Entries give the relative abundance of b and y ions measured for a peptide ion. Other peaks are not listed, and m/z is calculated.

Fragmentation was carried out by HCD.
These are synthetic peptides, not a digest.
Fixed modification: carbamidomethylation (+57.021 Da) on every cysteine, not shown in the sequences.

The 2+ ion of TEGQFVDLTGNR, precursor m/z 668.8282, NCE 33
175.119 = 15 y1 / 231.098 = 77 b2 / 288.119 = 13 b3 / 346.183 = 23 y3 / 416.178 = 16 b4 /
447.231 = 33 y4 / 560.315 = 54 y5 / 563.246 = 5 b5 / 662.314 = 2 b6 / 675.342 = 100 y6 /
774.410 = 82 y7 / 921.479 = 100 y8 / 1049.537 = 9 y9 / 1106.559 = 67 y10

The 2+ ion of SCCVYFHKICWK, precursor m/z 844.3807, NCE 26
248.070 = 27 b2 / 408.101 = 79 b3 / 493.223 = 32 y3 / 606.307 = 33 y4 / 720.849 = 93 y10^2 /
734.402 = 31 y5 / 771.328 = 28 b11^2 / 800.865 = 27 y11^2 / 871.461 = 100 y6 / 1018.529 = 94 y7 /
1082.455 = 45 b8 / 1181.592 = 89 y8

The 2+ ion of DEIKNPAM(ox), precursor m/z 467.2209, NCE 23
166.053 = 93 y1 / 237.090 = 5 y2 / 245.077 = 83 b2 / 334.143 = 21 y3 / 345.186 = 9 y6^2 /
349.179 = 14 b6^2 / 358.161 = 13 b3 / 384.698 = 6 b7^2 / 409.707 = 1 y7^2 / 448.186 = 11 y4 /
486.256 = 6 b4 / 576.281 = 76 y5 / 600.299 = 32 b5 / 689.365 = 100 y6 / 697.352 = 3 b6 /
768.389 = 66 b7

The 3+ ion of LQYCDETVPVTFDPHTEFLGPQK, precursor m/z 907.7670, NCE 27
147.113 = 2 y1 / 242.150 = 46 b2 / 405.213 = 9 b3 / 429.246 = 5 y4 / 528.777 = 2 y9^2 /
577.304 = 26 y10^2 / 680.271 = 2 b5 / 708.351 = 2 y12^2 / 758.875 = 10 y13^2 / 808.409 = 2 y14^2 /
818.441 = 2 y7 / 856.936 = 100 y15^2 / 906.470 = 15 y16^2 / 919.488 = 5 y8 / 956.994 = 7 y17^2 /
1009.430 = 7 b8 / 1021.515 = 9 y18^2 / 1079.029 = 9 y19^2 / 1153.600 = 27 y10 / 1159.044 = 8 y20^2 /
1240.576 = 26 y21^2 / 1268.627 = 6 y11 / 1415.695 = 3 y12 / 1516.743 = 5 y13 / 1712.864 = 18 y15

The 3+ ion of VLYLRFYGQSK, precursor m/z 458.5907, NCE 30
147.113 = 7 y1 / 213.160 = 9 b2 / 234.145 = 12 y2 / 362.203 = 1 y3 / 419.225 = 4 y4 /
443.233 = 2 y7^2 / 499.775 = 10 y8^2 / 581.306 = 100 y9^2 / 637.848 = 48 y10^2 / 729.357 = 2 y6 /
885.458 = 2 y7 / 998.542 = 2 y8 / 1161.605 = 1 y9

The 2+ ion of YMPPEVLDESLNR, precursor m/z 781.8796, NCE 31
175.119 = 2 y1 / 289.162 = 1 y2 / 295.111 = 3 b2 / 392.164 = 1 b3 / 402.246 = 1 y3 /
489.278 = 3 y4 / 586.301 = 16 y10^2 / 618.321 = 8 y5 / 634.828 = 100 y11^2 / 700.348 = 1 y12^2 /
717.328 = 1 b6 / 733.348 = 7 y6 / 830.412 = 1 b7 / 846.432 = 9 y7 / 945.500 = 7 y8 /
1074.543 = 5 y9 / 1171.595 = 13 y10 / 1268.648 = 9 y11

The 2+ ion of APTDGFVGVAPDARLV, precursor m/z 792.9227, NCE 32
118.086 = 1 y1 / 169.097 = 18 b2 / 231.170 = 1 y2 / 270.145 = 9 b3 / 385.172 = 13 b4 /
387.271 = 3 y3 / 442.193 = 9 b5 / 458.309 = 73 y4 / 573.336 = 3 y5 / 589.262 = 17 b6 /
670.388 = 34 y6 / 677.841 = 1 b14^2 / 688.330 = 9 b7 / 734.383 = 1 b15^2 / 741.425 = 48 y7 /
745.352 = 5 b8 / 757.404 = 7 y15^2 / 840.494 = 13 y8 / 844.420 = 5 b9 / 897.515 = 100 y9 /
915.457 = 2 b10 / 996.584 = 45 y10 / 1127.537 = 1 b12 / 1143.652 = 10 y11 / 1200.674 = 16 y12 /
1315.700 = 12 y13 / 1416.748 = 12 y14 / 1513.801 = 1 y15

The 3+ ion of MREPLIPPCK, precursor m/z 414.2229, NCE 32
147.113 = 13 y1 / 209.099 = 3 b3^2 / 251.128 = 26 y4^2 / 257.626 = 5 b4^2 / 288.149 = 5 b2 /
307.143 = 21 y2 / 404.196 = 52 y3 / 417.191 = 16 b3 / 501.249 = 100 y4 / 514.244 = 22 b4 /
614.333 = 3 y5 / 627.328 = 94 b5 / 740.412 = 7 b6

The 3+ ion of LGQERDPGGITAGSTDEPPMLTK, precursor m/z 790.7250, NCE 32
147.113 = 7 y1 / 171.113 = 5 b2 / 248.160 = 13 y2 / 299.171 = 2 b3 / 343.699 = 2 y6^2 /
361.245 = 11 y3 / 408.220 = 4 y7^2 / 427.212 = 2 b8^2 / 428.214 = 1 b4 / 455.723 = 13 b9^2 /
492.285 = 3 y4 / 512.265 = 8 b10^2 / 516.258 = 2 y9^2 / 562.788 = 14 b11^2 / 584.315 = 4 b5 /
589.338 = 13 y5 / 598.307 = 7 b12^2 / 626.818 = 5 b13^2 / 670.334 = 1 b14^2 / 686.391 = 100 y6 /
699.342 = 28 b6 / 720.857 = 10 b15^2 / 778.371 = 1 b16^2 / 796.395 = 3 b7 / 815.433 = 17 y7 /
836.417 = 1 y17^2 / 842.892 = 1 b17^2 / 853.416 = 9 b8 / 910.438 = 52 b9 / 930.460 = 19 y8 /
939.945 = 2 b19^2 / 1005.465 = 2 b20^2 / 1023.522 = 29 b10 / 1031.508 = 12 y9 / 1036.502 = 3 y20^2 /
1100.531 = 2 y21^2 / 1118.540 = 10 y10 / 1124.569 = 8 b11 / 1175.561 = 24 y11 / 1195.607 = 7 b12 /
1246.598 = 8 y12 / 1252.628 = 5 b13 / 1339.660 = 2 b14 / 1347.646 = 5 y13 / 1684.777 = 1 b17

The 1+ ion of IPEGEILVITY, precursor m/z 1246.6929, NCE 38
182.081 = 1 y1 / 211.144 = 9 b2 / 283.129 = 3 y2 / 340.187 = 8 b3 / 396.213 = 1 y3 /
397.208 = 7 b4 / 526.251 = 100 b5 / 639.335 = 63 b6 / 752.419 = 8 b7 / 851.487 = 2 b8

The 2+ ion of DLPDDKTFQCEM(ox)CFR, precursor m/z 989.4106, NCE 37
175.119 = 77 y1 / 229.118 = 27 b2 / 322.187 = 51 y2 / 326.171 = 6 b3 / 482.218 = 67 y3 /
629.253 = 42 y4 / 711.802 = 37 y10^2 / 758.296 = 31 y5 / 769.315 = 42 y11^2 / 785.368 = 45 b7 /
826.829 = 10 y12^2 / 875.355 = 90 y13^2 / 918.327 = 79 y6 / 932.436 = 8 b8 / 1046.385 = 65 y7 /
1193.454 = 100 y8 / 1294.501 = 82 y9 / 1422.596 = 7 y10